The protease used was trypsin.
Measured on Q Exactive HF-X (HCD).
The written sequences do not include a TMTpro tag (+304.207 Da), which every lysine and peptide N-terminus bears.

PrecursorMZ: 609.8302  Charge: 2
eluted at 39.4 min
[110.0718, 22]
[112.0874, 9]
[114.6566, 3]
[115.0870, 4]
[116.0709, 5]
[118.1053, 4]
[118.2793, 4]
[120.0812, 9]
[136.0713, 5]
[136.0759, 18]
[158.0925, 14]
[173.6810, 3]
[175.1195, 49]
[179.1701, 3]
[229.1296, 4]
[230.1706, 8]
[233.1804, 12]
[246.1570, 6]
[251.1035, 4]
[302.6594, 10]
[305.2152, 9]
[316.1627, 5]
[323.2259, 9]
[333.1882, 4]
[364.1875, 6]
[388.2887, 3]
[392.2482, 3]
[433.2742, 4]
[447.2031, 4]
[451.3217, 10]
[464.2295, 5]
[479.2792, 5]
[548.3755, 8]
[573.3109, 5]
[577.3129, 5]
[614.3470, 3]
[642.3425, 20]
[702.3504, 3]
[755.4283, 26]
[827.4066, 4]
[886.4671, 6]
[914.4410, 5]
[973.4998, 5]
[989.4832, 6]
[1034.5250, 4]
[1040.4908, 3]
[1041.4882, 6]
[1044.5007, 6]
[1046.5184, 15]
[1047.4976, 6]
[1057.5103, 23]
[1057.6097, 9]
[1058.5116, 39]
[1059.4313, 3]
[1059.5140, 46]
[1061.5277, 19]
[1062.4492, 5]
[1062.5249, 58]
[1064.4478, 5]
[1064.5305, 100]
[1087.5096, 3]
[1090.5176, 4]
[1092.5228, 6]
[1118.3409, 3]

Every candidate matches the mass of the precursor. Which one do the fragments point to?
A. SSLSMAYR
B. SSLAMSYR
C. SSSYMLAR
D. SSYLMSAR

Option D. b and y ions matched in the spectrum: 4 for A, 4 for B, 6 for C and 12 for D.

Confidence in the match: confident, 99%
Peak labels: 112.09 (imm. R-NH3) | 136.08 (imm. Y) | 158.09 (y1-NH3+) | 175.12 (y1+) | 229.13 (y2-NH3+) | 246.16 (y2+) | 305.22 (intact tag) | 316.16 (y3-NH3+) | 333.19 (y3+) | 364.19 (internal SYL) | 392.25 (b1+) | 447.20 (y4-NH3+) | 464.23 (y4+) | 479.28 (b2+) | 577.31 (y5+) | 614.35 (a3+) | 642.34 (b3+) | 755.43 (b4+) | 827.41 (y7+) | 886.47 (b5+) | 973.50 (b6+)